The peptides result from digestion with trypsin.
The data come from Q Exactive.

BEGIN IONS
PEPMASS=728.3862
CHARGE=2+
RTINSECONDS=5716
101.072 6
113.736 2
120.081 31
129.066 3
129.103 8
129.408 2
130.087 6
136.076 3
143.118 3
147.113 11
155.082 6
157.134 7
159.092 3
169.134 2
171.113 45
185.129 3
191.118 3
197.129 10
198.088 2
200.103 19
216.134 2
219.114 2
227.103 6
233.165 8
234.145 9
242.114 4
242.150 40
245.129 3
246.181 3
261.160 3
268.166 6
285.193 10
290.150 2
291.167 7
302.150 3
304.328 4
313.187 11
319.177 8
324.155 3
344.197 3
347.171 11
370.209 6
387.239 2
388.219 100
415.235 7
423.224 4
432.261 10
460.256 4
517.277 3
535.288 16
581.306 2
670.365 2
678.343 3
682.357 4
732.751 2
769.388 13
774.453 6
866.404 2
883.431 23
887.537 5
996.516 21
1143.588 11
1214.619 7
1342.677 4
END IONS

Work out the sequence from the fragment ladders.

Neutral mass 1454.758 Da (precursor m/z 728.3862, 2+).

y series | from C-terminus | start H2O + H+ (19.018):
y1 147.113: +128.095 = K
y2 234.145: +87.032 = S
y3 291.167: +57.022 = G
y4 388.219: +97.052 = P
y5 535.288: +147.069 = F
y6 682.357: +147.069 = F
y7 769.388: +87.031 = S
y8 883.431: +114.043 = N
y9 996.516: +113.085 = L/I
y10 1143.588: +147.072 = F
y11 1214.619: +71.031 = A
y? 1342.677: +128.058 = a gap that fits Q, or A + G (order open)
Subtracting the last y ion from MH+: 113.09 = L/I

Starting from a proton (1.007), the b series reads from the N-terminus:
b2 171.113: +170.106 = a gap that fits A + V, or G + L/I (order open)
b3 242.150: +71.037 = A
b4 313.187: +71.037 = A
b5 460.256: +147.069 = F

Joining the ladders at b 171.113 and y 1342.677: 57.02 = G

Sequence matched: IGAAFLNSFFPGSK (theoretical mass 1454.756 Da). Note that the steps do not separate L from I.

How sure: firm, 99%
Peak annotations:
- internal GA-CO, 101.07
- imm. F, 120.08
- internal GA, 129.07
- y1-H2O, 129.10
- y1-NH3, 130.09
- a2, 143.12
- y1, 147.11
- internal PG, 155.08
- b2, 171.11
- internal AF-CO, 191.12
- internal GAA, 200.10
- y2-H2O, 216.13
- internal AF, 219.11
- internal FL-CO, 233.17
- y2, 234.15
- internal PGS, 242.11
- b3, 242.15
- internal FP, 245.13
- internal FL, 261.16
- a4, 285.19
- internal AAF, 290.15
- y3, 291.17
- internal FPG, 302.15
- b4, 313.19
- internal GAAF, 347.17
- y4-H2O, 370.21
- y4, 388.22
- a5, 432.26
- b5, 460.26
- y5-H2O, 517.28
- y5, 535.29
- y6, 682.36
- y7, 769.39
- y8-NH3, 866.40
- y8, 883.43
- y9, 996.52
- y10, 1143.59
- y11, 1214.62
- y13, 1342.68